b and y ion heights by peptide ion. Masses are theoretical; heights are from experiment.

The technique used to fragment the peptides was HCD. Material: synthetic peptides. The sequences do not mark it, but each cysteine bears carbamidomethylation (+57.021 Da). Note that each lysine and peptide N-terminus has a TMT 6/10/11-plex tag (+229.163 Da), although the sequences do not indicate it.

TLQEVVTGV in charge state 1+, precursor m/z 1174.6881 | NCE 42
peak(175.108, 0.01) y2
peak(276.155, 0.02) y3
peak(331.218, 0.92) b1
peak(444.302, 0.61) b2
peak(572.361, 0.92) b3
peak(701.403, 1.00) b4
peak(800.472, 0.18) b5
peak(899.540, 0.02) b6

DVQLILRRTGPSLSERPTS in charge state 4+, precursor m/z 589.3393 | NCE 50
peak(106.050, 0.05) y1
peak(207.098, 0.10) y2
peak(304.150, 0.26) y3
peak(345.197, 1.00) b1
peak(408.598, 0.03) b8+++
peak(444.266, 0.70) b2
peak(460.251, 0.13) y4
peak(461.287, 0.48) b10+++
peak(522.649, 0.05) b12+++
peak(534.342, 0.04) b7++
peak(572.324, 0.88) b3
peak(589.294, 0.12) y5
peak(670.720, 0.04) y18+++
peak(676.326, 0.24) y6
peak(685.408, 0.29) b4
peak(783.470, 0.03) b12++
peak(789.410, 0.12) y7
peak(798.492, 0.11) b5
peak(876.442, 0.08) y8
peak(911.576, 0.04) b6
peak(948.049, 0.04) b15++
peak(973.495, 0.03) y9
peak(1030.516, 0.05) y10

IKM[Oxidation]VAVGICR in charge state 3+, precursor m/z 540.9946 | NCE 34
peak(175.119, 1.00) y1
peak(343.254, 0.38) b1
peak(350.760, 0.38) b2++
peak(424.277, 0.25) b3++
peak(473.812, 0.38) b4++
peak(505.255, 0.38) y4
peak(509.330, 0.62) b5++
peak(558.864, 0.38) b6++
peak(587.375, 1.00) b7++
peak(604.324, 0.38) y5
peak(639.865, 0.38) y9++
peak(643.917, 0.50) b8++
peak(675.361, 0.50) y6
peak(723.932, 0.25) b9++
peak(774.429, 0.25) y7